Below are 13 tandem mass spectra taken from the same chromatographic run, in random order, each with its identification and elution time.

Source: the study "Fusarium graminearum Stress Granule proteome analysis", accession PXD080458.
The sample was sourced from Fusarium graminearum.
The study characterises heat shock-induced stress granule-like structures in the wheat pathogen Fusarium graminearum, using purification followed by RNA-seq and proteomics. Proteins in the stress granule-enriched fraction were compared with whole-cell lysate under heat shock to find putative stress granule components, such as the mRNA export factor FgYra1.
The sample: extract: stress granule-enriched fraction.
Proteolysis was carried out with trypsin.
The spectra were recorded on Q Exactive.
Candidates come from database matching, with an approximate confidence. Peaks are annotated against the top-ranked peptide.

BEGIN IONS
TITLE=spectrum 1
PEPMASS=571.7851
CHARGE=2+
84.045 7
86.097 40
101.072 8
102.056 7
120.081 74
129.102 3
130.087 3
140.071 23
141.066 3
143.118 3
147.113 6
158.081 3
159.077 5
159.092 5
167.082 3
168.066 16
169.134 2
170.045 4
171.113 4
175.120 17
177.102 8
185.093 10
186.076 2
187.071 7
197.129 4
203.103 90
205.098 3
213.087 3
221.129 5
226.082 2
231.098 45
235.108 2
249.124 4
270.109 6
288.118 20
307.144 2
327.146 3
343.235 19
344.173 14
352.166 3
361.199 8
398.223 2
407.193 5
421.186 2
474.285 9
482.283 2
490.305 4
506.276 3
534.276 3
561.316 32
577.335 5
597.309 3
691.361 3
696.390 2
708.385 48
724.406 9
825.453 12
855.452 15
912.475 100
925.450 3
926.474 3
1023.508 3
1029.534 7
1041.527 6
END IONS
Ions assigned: E-18 immonium (84.045); L/I immonium (86.097); E immonium (102.056); F immonium (120.081); int. EG-28 (159.077); W immonium (159.092); y1 (175.120); int. GF-28 (177.102); int. EG (187.071); a2 (203.103); int. GF (205.098); b2-18 (213.087); b2 (231.098); int. FS (235.108); b3-18 (270.109); b3 (288.118); y2-17 (344.173); int. GFF (352.166); y2 (361.199); y3 (474.285); int. FSLW (534.276); y4 (561.316); y5-17 (691.361); y5 (708.385); y6 (855.452); y7 (912.475); y8-18 (1023.508); y8 (1041.527)
Candidates:
1. TEGFFSLWR (99%)
Elution time: 60.5 minutes

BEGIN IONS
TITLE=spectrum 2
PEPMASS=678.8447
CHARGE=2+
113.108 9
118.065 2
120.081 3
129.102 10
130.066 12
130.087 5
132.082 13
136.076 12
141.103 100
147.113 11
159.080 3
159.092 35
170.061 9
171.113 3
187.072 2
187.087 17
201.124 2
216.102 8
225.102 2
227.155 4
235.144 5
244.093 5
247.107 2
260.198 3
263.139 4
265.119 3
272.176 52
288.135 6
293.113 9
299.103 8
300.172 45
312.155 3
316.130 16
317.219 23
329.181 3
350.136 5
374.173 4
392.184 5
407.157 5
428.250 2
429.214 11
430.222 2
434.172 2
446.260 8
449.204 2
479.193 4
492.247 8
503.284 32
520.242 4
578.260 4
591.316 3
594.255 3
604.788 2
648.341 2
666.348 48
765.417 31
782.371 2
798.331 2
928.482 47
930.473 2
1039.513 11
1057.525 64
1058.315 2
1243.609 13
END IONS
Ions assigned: y1-18 (129.102); y1-17 (130.087); Y immonium (136.076); y1 (147.113); W immonium (159.092); int. GL (171.113); int. GE (187.072); int. YV-28 (235.144); int. GEG (244.093); y2 (260.198); int. YV (263.139); int. EY-28 (265.119); a2 (272.176); int. WE-28 (288.135); int. EY (293.113); b2 (300.172); int. WE (316.130); y3 (317.219); int. YGE (350.136); int. EYV-18 (374.173); int. EYV (392.184); int. YGEG (407.157); y4-18 (428.250); b3 (429.214); y4 (446.260); int. VYGE (449.204); int. WEY (479.193); y5 (503.284); int. WEYV (578.260); y6-18 (648.341); y6 (666.348); y7 (765.417); y8 (928.482); y9-18 (1039.513); y9 (1057.525); y10 (1243.609)
Candidates:
1. IWEYVYGEGLK (99%)
Elution time: 47.6 minutes

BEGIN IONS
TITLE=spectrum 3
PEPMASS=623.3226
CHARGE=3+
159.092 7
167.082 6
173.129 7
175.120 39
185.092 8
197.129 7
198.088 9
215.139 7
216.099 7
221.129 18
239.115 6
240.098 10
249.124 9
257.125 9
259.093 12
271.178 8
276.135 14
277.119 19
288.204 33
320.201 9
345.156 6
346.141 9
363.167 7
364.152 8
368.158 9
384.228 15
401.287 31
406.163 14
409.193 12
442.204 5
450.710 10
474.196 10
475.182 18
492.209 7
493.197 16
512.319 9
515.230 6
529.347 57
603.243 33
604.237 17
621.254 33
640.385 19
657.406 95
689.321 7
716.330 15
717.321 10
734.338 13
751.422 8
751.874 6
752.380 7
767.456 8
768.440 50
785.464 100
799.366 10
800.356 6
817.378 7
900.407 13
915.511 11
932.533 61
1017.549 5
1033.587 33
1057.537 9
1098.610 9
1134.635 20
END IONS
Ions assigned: y1 (175.120); int. IT-18 (197.129); b2-18 (198.088); int. IT (215.139); b2 (216.099); int. TF-28 (221.129); int. TF (249.124); int. QQ (257.125); int. EE (259.093); y2-17 (271.178); int. FQ (276.135); int. FE (277.119); y2 (288.204); b3-18 (345.156); b3-17 (346.141); b3 (363.167); int. SFE (364.152); y3 (401.287); int. FEE (406.163); b4-18 (474.196); b4-17 (475.182); b4 (492.209); int. SFEE (493.197); y4-17 (512.319); y4 (529.347); b5-18 (603.243); b5 (621.254); y5-17 (640.385); y5 (657.406); b6-18 (716.330); b6 (734.338); y6-17 (768.440); y6 (785.464); b7-18 (817.378); y7-17 (915.511); y7 (932.533); y8 (1033.587); y9 (1134.635)
Candidates:
1. QSFEEITTFQQQILR (99%)
Elution time: 55.2 minutes

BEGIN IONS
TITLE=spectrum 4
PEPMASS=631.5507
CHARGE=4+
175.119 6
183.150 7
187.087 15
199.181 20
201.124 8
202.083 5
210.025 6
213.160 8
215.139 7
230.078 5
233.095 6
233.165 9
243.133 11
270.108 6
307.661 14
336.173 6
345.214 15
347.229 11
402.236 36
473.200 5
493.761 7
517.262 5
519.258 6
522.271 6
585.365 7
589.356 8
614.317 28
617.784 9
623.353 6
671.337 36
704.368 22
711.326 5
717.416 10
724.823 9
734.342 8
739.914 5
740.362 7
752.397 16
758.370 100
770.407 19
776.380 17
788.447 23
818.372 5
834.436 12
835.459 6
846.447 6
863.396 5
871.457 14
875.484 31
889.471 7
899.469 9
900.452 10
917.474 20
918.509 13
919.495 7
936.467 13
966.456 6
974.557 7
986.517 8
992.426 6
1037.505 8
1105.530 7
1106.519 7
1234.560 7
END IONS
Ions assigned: int. IS (201.124); a2 (202.083); int. EL-28 (215.139); b2 (230.078); int. MT (233.095); int. EL (243.133); int. GPD (270.108); y6(2+) (307.661); y7(2+) (336.173); y3 (345.214); y4 (402.236); b4 (473.200); y5 (517.262); y6 (614.317); b10(2+) (617.784); y7 (671.337); b12-18(2+) (724.823); y8-18 (740.362); y8 (758.370); b7 (863.396); y9 (871.457); b8 (992.426); b10 (1234.560)
Candidates:
1. DNKDKDFELEMTWISGPDGPTK (99%)
Elution time: 51.5 minutes

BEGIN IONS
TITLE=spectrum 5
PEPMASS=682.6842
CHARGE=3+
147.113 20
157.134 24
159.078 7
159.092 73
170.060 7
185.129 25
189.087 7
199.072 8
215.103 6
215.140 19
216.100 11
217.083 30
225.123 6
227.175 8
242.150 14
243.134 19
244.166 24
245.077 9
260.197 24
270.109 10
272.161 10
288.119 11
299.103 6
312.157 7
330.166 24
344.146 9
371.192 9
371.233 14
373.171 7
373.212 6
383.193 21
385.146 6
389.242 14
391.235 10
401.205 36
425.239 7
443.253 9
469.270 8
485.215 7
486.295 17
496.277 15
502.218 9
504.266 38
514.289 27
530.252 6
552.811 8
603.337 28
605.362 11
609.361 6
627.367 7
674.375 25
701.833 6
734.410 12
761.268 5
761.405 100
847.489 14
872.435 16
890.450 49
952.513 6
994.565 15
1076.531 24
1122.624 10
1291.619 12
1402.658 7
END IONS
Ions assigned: y1 (147.113); a2 (157.134); int. AS (159.078); W immonium (159.092); b2 (185.129); int. SE-28 (189.087); int. SE-18 (199.072); int. VD (215.103); int. TN (216.100); int. SE (217.083); int. IL (227.175); int. LQ (242.150); a3 (244.166); int. DE (245.077); y2 (260.197); int. ASE-18 (270.109); b3 (272.161); int. ASE (288.119); int. SEI-18 (312.157); int. SEI (330.166); int. VDE (344.146); y3-18 (371.233); int. SAVD (373.171); a4 (373.212); b4-18 (383.193); y3 (389.242); b4 (401.205); int. SEIL (443.253); a5 (486.295); b5-18 (496.277); y4 (504.266); b5 (514.289); y9-17(2+) (530.252); y5 (603.337); b6-18 (609.361); b6 (627.367); y6 (674.375); y12-17(2+) (701.833); y7 (761.405); y8-18 (872.435); y8 (890.450); b9-18 (952.513); y9 (1076.531); y11 (1291.619); y12-17 (1402.658)
Candidates:
1. LASEILQTNWESAVDELK (99%)
Likely co-fragmented peptide: IEQFIETLFPK (2+, m/z 682.88): b2 (243.134); b3 (371.192); y3 (391.235); y6 (734.410); y7 (847.489); y8 (994.565); y9 (1122.624)
Elution time: 60.3 minutes

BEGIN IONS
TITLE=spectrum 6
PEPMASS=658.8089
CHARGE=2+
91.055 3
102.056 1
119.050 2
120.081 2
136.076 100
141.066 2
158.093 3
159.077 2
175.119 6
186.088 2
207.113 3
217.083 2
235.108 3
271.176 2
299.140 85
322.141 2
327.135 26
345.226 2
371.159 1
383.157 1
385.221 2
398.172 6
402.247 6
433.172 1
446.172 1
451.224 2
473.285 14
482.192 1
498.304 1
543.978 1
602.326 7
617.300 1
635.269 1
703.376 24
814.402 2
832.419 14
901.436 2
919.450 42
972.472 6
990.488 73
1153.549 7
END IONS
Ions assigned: E immonium (102.056); Y immonium (136.076); int. AS-18 (141.066); y1-17 (158.093); int. AS (159.077); y1 (175.119); int. AGG (186.088); int. YA-28 (207.113); int. SE (217.083); int. YA (235.108); y2-17 (271.176); a2 (299.140); int. YAS (322.141); b2 (327.135); y3 (345.226); y4-17 (385.221); b3 (398.172); y4 (402.247); y9-18(2+) (451.224); y5 (473.285); y6 (602.326); y7 (703.376); y8-18 (814.402); y8 (832.419); y9-18 (901.436); y9 (919.450); y10-18 (972.472); y10 (990.488); y11 (1153.549)
Candidates:
1. YYASETEAGGIR (99%)
Elution time: 24.5 minutes

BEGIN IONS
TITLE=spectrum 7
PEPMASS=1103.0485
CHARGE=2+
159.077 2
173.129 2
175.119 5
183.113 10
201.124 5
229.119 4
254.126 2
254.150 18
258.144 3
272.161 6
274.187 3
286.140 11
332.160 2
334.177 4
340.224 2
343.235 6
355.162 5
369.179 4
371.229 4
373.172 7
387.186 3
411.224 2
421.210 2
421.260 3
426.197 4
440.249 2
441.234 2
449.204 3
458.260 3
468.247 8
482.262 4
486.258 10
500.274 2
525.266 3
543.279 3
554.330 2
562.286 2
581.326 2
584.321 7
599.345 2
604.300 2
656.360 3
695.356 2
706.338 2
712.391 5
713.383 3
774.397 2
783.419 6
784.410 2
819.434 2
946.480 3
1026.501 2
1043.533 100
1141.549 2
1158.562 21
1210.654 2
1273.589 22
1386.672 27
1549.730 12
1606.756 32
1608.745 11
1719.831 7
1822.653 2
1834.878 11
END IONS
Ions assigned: int. SA (159.077); a2 (173.129); y1 (175.119); b2-18 (183.113); b2 (201.124); int. DL (229.119); b3-18 (254.150); int. SAV (258.144); b3 (272.161); y2 (274.187); int. AVD (286.140); int. PYA (332.160); int. LGY (334.177); a4 (343.235); b4 (371.229); int. SAVD (373.172); y3 (421.260); int. DLGY (449.204); a5 (458.260); b5-18 (468.247); b5 (486.258); b6-18 (581.326); y4 (584.321); b6 (599.345); b7 (656.360); y5-17 (695.356); y6 (783.419); b8 (819.434); y7 (946.480); y8-17 (1026.501); y8 (1043.533); y9 (1158.562); y10 (1273.589); y11 (1386.672); y12 (1549.730); y13 (1606.756); y14 (1719.831); y15 (1834.878)
Candidates:
1. LSAVDLGYLDDPYAQYFVR (99%)
Elution time: 63.8 minutes

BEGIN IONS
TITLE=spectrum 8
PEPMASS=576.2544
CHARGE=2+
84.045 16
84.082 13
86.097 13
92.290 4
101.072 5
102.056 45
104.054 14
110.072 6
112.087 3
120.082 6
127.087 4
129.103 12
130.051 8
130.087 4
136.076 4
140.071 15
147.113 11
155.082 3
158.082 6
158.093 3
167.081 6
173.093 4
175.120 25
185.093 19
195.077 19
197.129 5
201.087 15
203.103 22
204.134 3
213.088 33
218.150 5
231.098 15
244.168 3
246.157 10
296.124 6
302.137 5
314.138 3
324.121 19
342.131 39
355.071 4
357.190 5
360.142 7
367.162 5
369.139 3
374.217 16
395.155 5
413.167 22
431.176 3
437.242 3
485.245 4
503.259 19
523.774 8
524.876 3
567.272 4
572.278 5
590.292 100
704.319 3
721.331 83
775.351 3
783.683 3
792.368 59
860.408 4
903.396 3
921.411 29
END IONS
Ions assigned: E-18 immonium (84.045); Q immonium (101.072); a1 (102.056); M immonium (104.054); R-17 immonium (112.087); y1-17 (158.093); int. EA-28 (173.093); y1 (175.120); int. EA (201.087); a2 (203.103); b2-18 (213.088); b2 (231.098); y2 (246.157); int. TEA (302.137); b3-18 (342.131); y3-17 (357.190); b3 (360.142); y3 (374.217); b4-18 (413.167); b4 (431.176); y4-18 (485.245); y4 (503.259); y5-18 (572.278); y5 (590.292); y6 (721.331); y7 (792.368); y8-18 (903.396); y8 (921.411)
Candidates:
1. ETEAMSEQAR (99%)
Elution time: 13.1 minutes

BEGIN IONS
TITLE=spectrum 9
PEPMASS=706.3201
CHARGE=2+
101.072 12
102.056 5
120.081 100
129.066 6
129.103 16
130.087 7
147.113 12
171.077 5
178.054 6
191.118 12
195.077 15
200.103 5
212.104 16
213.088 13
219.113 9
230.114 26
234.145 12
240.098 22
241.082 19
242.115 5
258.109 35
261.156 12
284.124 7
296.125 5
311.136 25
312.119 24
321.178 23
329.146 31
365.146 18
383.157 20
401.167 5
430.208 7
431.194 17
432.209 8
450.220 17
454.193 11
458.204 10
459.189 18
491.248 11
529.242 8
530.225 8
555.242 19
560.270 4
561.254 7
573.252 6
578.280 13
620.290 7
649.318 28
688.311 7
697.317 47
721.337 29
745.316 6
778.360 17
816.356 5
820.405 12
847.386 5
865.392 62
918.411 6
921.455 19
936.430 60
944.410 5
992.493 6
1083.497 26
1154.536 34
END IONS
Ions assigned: a1 (101.072); E immonium (102.056); F immonium (120.081); y1-18 (129.103); y1-17 (130.087); y1 (147.113); int. AF-28 (191.118); int. AQ (200.103); int. AF (219.113); a2 (230.114); y2 (234.145); b2-18 (240.098); b2-17 (241.082); b2 (258.109); b3-18 (311.136); b3-17 (312.119); y3 (321.178); b3 (329.146); y4-18 (432.209); y4 (450.220); b4-18 (458.204); b4-17 (459.189); b5-18 (529.242); b5-17 (530.225); y5-18 (560.270); y5-17 (561.254); y5 (578.280); y6 (649.318); p-18(2+) (697.317); b7-18 (745.316); y7 (778.360); b8-18 (816.356); y8-18 (847.386); y8 (865.392); y9-18 (918.411); y9 (936.430); b9-18 (944.410); y10 (1083.497); y11 (1154.536)
Candidates:
1. QEAFASEAQESSK (99%)
Elution time: 20.2 minutes

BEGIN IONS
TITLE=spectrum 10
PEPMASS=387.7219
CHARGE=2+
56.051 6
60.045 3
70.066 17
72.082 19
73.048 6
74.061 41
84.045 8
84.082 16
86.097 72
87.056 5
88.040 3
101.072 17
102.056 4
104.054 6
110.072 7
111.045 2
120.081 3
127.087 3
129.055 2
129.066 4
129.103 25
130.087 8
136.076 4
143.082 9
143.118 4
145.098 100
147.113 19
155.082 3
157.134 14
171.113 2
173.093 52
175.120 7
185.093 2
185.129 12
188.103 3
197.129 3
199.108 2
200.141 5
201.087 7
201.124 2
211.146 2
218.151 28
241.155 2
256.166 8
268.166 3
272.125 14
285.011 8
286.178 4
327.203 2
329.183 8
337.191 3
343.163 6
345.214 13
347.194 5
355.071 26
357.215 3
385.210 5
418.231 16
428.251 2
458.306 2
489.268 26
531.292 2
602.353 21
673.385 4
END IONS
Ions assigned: a1 (74.061); E-18 immonium (84.045); K-17 immonium (84.082); L/I immonium (86.097); E immonium (102.056); y1-18 (129.103); y1-17 (130.087); int. AA (143.082); a2 (145.098); y1 (147.113); b2-18 (155.082); int. AL-28 (157.134); b2 (173.093); int. AL (185.129); y2-18 (200.141); int. AE (201.087); y2-17 (201.124); y2 (218.151); int. ALA (256.166); b3-18 (268.166); int. AAE (272.125); b3 (286.178); int. ALAA (327.203); y3-18 (329.183); int. AAEA (343.163); y3 (347.194); b4 (357.215); int. LAAE (385.210); y4 (418.231); b5 (428.251); y5 (489.268); y6 (602.353); y7 (673.385)
Candidates:
1. TALAAEAK (99%)
Elution time: 15.0 minutes

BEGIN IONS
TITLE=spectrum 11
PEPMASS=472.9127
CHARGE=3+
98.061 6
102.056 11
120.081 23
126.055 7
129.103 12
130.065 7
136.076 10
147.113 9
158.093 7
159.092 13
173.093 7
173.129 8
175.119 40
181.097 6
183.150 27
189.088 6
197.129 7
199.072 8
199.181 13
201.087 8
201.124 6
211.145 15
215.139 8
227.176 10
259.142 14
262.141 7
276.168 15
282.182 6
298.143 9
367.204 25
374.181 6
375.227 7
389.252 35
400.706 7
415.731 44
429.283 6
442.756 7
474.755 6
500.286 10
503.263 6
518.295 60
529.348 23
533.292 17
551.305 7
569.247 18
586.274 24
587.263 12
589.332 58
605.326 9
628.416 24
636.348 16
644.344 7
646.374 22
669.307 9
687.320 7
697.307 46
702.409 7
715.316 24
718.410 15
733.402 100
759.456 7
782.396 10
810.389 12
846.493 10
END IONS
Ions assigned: a1 (102.056); y1-17 (158.093); W immonium (159.092); y1 (175.119); y2-17 (259.142); y2 (276.168); y3 (389.252); y4-18 (500.286); y4 (518.295); y9(2+) (551.305); b4-18 (569.247); int. WRDQ (586.274); b4 (587.263); y5 (589.332); y10(2+) (644.344); a5 (687.320); b5-18 (697.307); b5 (715.316); b6-18 (810.389)
Candidates:
1. EWRDQLAEITR (99%)
Elution time: 39.7 minutes

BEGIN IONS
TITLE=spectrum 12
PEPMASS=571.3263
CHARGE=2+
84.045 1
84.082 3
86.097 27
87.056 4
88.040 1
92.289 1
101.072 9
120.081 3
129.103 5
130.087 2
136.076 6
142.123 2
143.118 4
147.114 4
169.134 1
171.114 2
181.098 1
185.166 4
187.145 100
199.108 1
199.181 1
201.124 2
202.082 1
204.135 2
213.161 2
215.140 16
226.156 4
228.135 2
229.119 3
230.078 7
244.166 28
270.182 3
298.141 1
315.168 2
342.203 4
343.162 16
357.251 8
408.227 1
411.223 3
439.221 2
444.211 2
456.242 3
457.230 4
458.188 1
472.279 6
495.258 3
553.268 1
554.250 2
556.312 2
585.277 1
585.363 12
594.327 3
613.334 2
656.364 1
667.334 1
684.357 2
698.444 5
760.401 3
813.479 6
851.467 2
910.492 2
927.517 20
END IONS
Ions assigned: K-17 immonium (84.082); L/I immonium (86.097); N immonium (87.056); D immonium (88.040); y1-18 (129.103); y1-17 (130.087); y1 (147.114); a2 (187.145); int. DI-28 (201.124); int. ND-28 (202.082); b2 (215.140); y2-18 (226.156); int. LN (228.135); int. DI (229.119); int. ND (230.078); y2 (244.166); int. DII (342.203); int. LND (343.162); y3 (357.251); b4 (444.211); int. DIID (457.230); y4 (472.279); y5 (585.363); y6 (698.444); y7 (813.479); y8-17 (910.492); y8 (927.517)
Candidates:
1. TLNDIIDLPK (99%)
Likely co-fragmented peptide: LVSEPTYASGLVSGFGK (3+, m/z 571.30): y2 (204.135); b2 (213.161); y4 (408.227); y5 (495.258); y6 (594.327); y9 (851.467)
Elution time: 48.7 minutes

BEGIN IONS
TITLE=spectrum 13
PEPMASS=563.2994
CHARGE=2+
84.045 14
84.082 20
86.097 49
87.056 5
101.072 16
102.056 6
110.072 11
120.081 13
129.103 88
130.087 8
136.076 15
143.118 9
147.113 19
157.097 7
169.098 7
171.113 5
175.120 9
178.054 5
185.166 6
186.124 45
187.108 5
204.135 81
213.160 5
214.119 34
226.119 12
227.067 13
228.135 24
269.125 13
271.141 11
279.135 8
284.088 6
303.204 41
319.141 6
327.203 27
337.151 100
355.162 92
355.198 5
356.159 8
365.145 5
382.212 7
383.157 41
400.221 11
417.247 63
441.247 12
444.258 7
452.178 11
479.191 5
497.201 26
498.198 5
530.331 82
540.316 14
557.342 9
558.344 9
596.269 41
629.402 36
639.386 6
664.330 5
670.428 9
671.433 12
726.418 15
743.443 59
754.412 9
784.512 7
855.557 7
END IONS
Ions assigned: a1 (84.045); K-17 immonium (84.082); L/I immonium (86.097); N immonium (87.056); Q immonium (101.072); y1-18 (129.103); y1-17 (130.087); y1 (147.113); int. GV (157.097); int. VI-28 (185.166); y2-18 (186.124); y2-17 (187.108); y2 (204.135); int. VI (213.160); int. VN (214.119); b2 (227.067); int. IN (228.135); int. GVN (271.141); b3 (284.088); y3 (303.204); int. NVI (327.203); a4 (355.162); b4-18 (365.145); b4 (383.157); y4-17 (400.221); y4 (417.247); int. NVIN (441.247); b5-18 (479.191); b5 (497.201); y5 (530.331); b6 (596.269); y6 (629.402); y7-17 (726.418); y7 (743.443)
Candidates:
1. [Gln->pyro-Glu]-QDGVNVINVGK (99%)
Elution time: 39.1 minutes